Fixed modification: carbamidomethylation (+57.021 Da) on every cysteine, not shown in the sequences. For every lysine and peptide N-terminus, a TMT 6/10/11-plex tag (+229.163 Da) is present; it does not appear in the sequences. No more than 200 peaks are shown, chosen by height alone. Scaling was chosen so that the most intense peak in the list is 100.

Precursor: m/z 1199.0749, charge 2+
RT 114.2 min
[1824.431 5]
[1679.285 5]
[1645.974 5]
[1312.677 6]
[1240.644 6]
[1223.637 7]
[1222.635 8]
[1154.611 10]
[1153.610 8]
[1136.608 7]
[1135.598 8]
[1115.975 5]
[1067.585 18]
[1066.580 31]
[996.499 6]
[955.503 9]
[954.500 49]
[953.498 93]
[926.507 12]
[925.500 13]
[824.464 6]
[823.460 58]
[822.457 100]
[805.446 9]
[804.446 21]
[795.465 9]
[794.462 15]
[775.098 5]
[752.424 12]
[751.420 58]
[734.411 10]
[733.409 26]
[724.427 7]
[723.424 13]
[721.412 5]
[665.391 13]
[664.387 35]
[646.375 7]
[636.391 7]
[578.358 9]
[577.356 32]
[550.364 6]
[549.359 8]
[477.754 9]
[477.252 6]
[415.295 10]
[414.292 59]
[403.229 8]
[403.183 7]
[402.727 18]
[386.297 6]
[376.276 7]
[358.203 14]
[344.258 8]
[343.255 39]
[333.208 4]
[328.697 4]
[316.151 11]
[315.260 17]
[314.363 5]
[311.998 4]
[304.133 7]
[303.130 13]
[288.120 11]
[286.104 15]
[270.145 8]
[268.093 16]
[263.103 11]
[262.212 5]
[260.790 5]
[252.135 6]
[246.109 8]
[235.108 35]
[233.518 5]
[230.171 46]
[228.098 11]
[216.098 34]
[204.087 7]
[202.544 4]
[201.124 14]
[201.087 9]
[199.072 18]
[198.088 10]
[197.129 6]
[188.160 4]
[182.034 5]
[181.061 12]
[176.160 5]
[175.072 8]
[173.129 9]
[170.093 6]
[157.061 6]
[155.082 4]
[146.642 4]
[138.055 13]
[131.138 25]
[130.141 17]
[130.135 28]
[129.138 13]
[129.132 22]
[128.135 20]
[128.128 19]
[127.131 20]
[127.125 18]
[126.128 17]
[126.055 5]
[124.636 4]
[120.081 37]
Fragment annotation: b1 +L (343.255); b2 +A (414.292); b3 +Y (577.356); b4 +S (664.387); b5 +S (751.420); b6 +A (822.457); b7 +M (953.498); b8 +L (1066.580); b9 +S (1153.610); b10 +S (1240.644); y2-18 (175.072); y3-18 (303.130); b4-18 (646.375); b5-18 (733.409); b6-18 (804.446); b9-18 (1135.598); b10-18 (1222.635); a1 (315.260); a2 (386.297); a3 (549.359); a4 (636.391); a5 (723.424); a6 (794.462); a7 (925.500); internal LS-28 (173.129); internal SQ-18 (198.088); internal AE (201.087); internal LS (201.124); internal SQ (216.098); internal SSA-18 (228.098); internal AY (235.108); internal SSA (246.109); internal DF (263.103); internal SAE (288.120); internal SLD (316.151); internal SSLD (403.183); imm. F (120.081); tag ion (230.171); tag reporter (126.128); tag reporter (127.125); tag reporter (127.131); tag reporter (128.128); tag reporter (128.135); tag reporter (129.132); tag reporter (129.138); tag reporter (130.135); tag reporter (130.141); tag reporter (131.138); b1 13C (344.258); b2 13C (415.295); b3 13C (578.358); b4 13C (665.391); a5 13C (724.427); b5-18 13C (734.411); b5 13C (752.424); a6 13C (795.465); b6-18 13C (805.446); b6 13C (823.460); b6 13C2 (824.464); a7 13C (926.507); b7 13C (954.500); b7 13C2 (955.503); b8 13C (1067.585); b9-18 13C (1136.608); b9 13C (1154.611); b10-18 13C (1223.637)
Possible identities:
#1 LAYSSAMLSSAESSLDFSQSS (high)
Modified residues: only the fixed ones | Elemental formula: C99[13C]4H162N23[15N]O39S | Error: +4.0 ppm | Bonds covered: 10 of 20 | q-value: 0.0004 | Organism: Mus musculus | Termini: one end was not made by the enzyme | Order not shown by the fragments: A11-S21

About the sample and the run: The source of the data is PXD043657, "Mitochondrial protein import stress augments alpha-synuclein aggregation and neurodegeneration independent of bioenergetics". Sample from Mus musculus. The protease used was trypsin. MS instrument: Orbitrap Fusion Lumos.